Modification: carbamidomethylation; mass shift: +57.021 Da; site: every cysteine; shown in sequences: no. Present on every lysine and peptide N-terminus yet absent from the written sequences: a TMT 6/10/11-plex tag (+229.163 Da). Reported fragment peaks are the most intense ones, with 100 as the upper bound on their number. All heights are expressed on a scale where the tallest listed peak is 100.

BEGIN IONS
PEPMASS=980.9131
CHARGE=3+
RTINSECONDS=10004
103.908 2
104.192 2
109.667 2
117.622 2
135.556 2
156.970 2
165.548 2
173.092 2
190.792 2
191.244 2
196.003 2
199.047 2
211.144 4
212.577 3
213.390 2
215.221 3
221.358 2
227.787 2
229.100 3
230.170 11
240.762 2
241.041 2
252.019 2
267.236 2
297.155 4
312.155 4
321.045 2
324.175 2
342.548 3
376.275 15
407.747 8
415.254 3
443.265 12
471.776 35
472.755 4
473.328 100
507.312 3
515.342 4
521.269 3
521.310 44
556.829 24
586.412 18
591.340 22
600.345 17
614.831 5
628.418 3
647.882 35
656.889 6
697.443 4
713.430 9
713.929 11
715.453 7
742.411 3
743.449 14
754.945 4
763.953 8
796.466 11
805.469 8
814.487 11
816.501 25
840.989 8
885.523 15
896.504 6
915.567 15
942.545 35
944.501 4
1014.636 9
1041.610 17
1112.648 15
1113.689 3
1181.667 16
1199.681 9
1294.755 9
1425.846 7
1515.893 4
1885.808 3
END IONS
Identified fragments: 473.33 y2 | 942.55 b8 | 816.50 y5 | 586.41 y3 | 1041.61 b9 | 1181.67 b11-H2O | 376.28 y1 | 885.52 b7 | 915.57 y6 | 1112.65 b10 | 743.45 b5 | 230.17 tag ion | 814.49 b6 | 1199.68 b11 | 1014.64 y7 | 1294.76 b12-H2O | 1425.85 b13 | 715.45 y4 | 211.14 int(IP) | 515.34 b3 | 1515.89 y12 | 697.44 y4-H2O | 628.42 b4 | 415.25 int(SLLT) | 173.09 int(TA)
First choice: TALLDAAGVASLLTTAEVVVTEIPK
Certainty: 0.99
Mods: only the fixed ones; Elemental formula: C127[13C]8H232N28[15N]2O41; Precursor mass error: -0.9 ppm; Bond coverage: 17 of 24; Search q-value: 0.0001; Source protein: 60 kDa heat shock protein, mitochondrial (A0ABI7YC12); Protein positions: 517-541; Species: Felis catus; Stretches of unproven order: T1-L3, T14-V18

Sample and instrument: The sample is from Felis catus. Peptides were produced with trypsin as the protease. Data acquired on Orbitrap Fusion Lumos.